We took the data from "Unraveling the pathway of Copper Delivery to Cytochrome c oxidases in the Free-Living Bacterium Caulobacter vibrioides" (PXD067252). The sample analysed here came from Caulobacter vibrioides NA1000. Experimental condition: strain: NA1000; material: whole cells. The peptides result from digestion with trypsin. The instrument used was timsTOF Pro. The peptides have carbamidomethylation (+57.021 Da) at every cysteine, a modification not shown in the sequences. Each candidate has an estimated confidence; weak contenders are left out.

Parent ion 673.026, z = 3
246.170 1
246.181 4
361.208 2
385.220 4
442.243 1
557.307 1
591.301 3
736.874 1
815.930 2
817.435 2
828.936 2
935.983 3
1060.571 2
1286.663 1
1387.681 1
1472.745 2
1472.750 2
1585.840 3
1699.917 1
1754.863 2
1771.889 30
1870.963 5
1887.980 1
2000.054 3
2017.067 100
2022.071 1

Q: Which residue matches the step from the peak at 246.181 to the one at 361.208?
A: With a residue mass of 115.027, aspartate (D) matches the gap of 115.027.

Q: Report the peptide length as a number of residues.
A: A total of 17 residues.

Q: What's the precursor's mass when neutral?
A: Using (m/z − 1.00728) × 3, the mass is 2016.056 Da.

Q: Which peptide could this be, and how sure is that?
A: RIDGPLHDRPEWLADVK [very high]

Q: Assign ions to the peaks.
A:
y2	246.181
y3	361.208
b3	385.220
b4	442.243
y9(2+)	557.307
b12(2+)	736.874
b14(2+)	828.936
b16(2+)	935.983
b9	1060.571
b11	1286.663
b12	1472.745
b13	1585.840
b15-NH3	1754.863
b15	1771.889
b16	1870.963
prec	2017.067

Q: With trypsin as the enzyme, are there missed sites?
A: It contains 1, located after R1.

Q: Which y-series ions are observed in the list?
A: y2, y3 and y9.